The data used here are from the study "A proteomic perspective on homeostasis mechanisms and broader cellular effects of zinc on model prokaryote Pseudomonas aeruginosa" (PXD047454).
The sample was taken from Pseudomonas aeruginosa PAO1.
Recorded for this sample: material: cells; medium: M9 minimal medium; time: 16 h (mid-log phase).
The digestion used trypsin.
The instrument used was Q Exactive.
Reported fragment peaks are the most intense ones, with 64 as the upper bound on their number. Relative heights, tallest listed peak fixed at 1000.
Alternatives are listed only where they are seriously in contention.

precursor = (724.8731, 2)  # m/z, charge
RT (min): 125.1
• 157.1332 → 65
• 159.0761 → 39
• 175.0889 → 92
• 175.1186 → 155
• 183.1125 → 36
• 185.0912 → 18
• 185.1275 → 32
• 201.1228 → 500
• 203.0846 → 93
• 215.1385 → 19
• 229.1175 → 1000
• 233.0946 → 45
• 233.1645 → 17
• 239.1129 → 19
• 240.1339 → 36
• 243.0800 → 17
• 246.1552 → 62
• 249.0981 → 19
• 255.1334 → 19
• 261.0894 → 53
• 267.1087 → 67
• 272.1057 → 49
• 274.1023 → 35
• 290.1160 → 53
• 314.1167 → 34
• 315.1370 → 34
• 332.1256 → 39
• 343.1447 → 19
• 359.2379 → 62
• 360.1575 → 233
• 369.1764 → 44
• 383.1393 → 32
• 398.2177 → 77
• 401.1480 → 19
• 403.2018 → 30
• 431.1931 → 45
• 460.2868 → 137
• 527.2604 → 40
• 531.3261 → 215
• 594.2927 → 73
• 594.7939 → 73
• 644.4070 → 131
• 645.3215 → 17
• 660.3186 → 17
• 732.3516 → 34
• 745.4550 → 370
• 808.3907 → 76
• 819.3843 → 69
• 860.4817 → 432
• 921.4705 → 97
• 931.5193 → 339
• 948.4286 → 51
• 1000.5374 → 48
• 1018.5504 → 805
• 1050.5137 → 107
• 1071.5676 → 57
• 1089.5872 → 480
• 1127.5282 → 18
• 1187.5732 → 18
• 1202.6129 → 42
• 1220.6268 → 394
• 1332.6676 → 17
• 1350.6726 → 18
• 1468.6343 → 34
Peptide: VEMASADTLATLAR, probability 99%
Mods: none; Calculated monoisotopic mass: 1447.7341 Da; Protein match: Resistance-Nodulation-Cell Division (RND) multidrug efflux membrane fusion protein MexE (mexE, Q9I0Y9); Position in protein: 374-387; Precursor neutral mass: 1447.732 Da; Order not fixed by the main ion series: V1-E2
Marked peaks:
175.1186	y1+
246.1552	y2+
359.2379	y3+
460.2868	y4+
531.3261	y5+
644.4070	y6+
745.4550	y7+
860.4817	y8+
931.5193	y9+
1018.5504	y10+
1089.5872	y11+
1220.6268	y12+
229.1175	b2+
360.1575	b3+
431.1931	b4+
1000.5374	y10-H2O+
1071.5676	y11-H2O+
1202.6129	y12-H2O+
201.1228	a2+
403.2018	a4+
157.1332	int. LA-CO
159.0761	int. AS
175.0889	int. MA-CO
185.1275	int. LA
203.0846	int. MA
215.1385	int. TL
233.0946	int. EM-CO
243.0800	int. EM-H2O
261.0894	int. EM
272.1057	int. MAS-H2O
274.1023	int. SAD
290.1160	int. MAS
314.1167	int. EMA-H2O
332.1256	int. EMA